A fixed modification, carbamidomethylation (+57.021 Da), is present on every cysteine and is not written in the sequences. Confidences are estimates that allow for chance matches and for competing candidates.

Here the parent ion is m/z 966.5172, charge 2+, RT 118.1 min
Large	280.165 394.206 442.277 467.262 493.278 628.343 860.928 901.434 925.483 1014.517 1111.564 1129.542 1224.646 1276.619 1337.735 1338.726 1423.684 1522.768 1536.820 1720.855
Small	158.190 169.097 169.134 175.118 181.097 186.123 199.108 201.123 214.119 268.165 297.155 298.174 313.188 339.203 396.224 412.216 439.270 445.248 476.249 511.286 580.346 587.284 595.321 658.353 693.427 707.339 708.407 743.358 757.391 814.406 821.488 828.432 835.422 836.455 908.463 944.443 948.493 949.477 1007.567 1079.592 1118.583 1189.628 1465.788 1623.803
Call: GAPAVAQLLWPAGLGGPGGSR
Conf.: 0.99
Runners-up: nothing close
Formula: C87H138N26O24
Calculated mass: 1931.0377 Da
Precursor error: -9.3 ppm
Matched intensity: 41%
Taxon: Cricetulus griseus
Neutral mass: 1931.020 Da
Order taken from the database: G1-A4, G13-L14, G15-S20
Peak identities: 925.48 y11; 1111.56 y12; 1224.65 y13; 467.26 b6; 1536.82 y16; 1337.74 y14; 297.16 b4; 821.49 b9; 708.41 b8; 1465.79 y15; 396.22 b5; 268.17 int(PAV); 587.28 y7; 580.35 int(PAVAQL); 313.19 int(AQL); 1007.57 b10; 595.32 b7; 908.46 y11-NH3; 339.20 int(APAV); 175.12 y1; 757.39 y9; 828.43 y10

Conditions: Organism of origin: Cricetulus griseus. Experimental condition: strain: CHO-K1 (monoclonal antibody producing); material: cells; medium: SFM-II; treatment: 37 °C (no shift). Enzyme: trypsin. Tandem mass spectra were obtained on Orbitrap Eclipse by means of HCD fragmentation.